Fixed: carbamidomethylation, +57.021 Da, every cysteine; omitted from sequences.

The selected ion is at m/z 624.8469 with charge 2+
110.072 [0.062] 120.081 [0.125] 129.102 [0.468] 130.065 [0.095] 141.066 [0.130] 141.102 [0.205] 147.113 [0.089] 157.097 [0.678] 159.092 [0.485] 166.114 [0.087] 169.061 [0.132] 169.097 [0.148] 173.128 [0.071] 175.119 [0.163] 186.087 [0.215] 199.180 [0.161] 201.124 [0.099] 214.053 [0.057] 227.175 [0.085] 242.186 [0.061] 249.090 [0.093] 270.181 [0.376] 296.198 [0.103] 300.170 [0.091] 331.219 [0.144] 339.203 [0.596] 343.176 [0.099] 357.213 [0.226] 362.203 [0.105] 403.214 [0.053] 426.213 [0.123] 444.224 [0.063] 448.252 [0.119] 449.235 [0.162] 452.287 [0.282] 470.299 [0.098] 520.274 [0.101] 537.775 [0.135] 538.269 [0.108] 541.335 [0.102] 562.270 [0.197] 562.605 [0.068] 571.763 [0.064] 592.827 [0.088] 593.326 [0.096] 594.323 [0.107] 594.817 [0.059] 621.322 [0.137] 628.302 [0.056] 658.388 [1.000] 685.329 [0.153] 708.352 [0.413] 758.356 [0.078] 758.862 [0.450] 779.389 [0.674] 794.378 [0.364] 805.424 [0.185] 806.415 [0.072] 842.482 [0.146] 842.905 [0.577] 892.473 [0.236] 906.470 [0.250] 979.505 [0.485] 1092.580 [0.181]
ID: [+43.0058]-LLSLASTASSQK
Certainty: high, 99%
Modified residues: carbamylation on the N-terminus | Monoisotopic mass: 1247.6721 Da | Error: +5.7 ppm | Backbone bonds with an ion: 10 of 11 | Source protein: Transcription initiation factor TFIID subunit 2 (TAF2, Q6P1X5) | Precursor neutral mass: 1247.679 Da
Assignments: 129.10 = a1, 147.11 = y1, 157.10 = b1, 173.13 = int(LS-CO), 201.12 = int(LS), 242.19 = a2, 270.18 = b2, 339.20 = b3-H2O, 357.21 = b3, 362.20 = y3, 449.24 = y4, 452.29 = b4-H2O, 470.30 = b4, 520.27 = y5, 541.34 = b5, 621.32 = y6, 708.35 = y7, 779.39 = y8, 892.47 = y9, 979.51 = y10, 1092.58 = y11

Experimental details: Material from Homo sapiens was analysed. Sample details: strain: U2OS; treatment: untreated; time: 0 h; extract: His10-SUMO-2 conjugate purification (denaturing). Peptides were generated by digestion with trypsin. MS/MS fragmentation: HCD.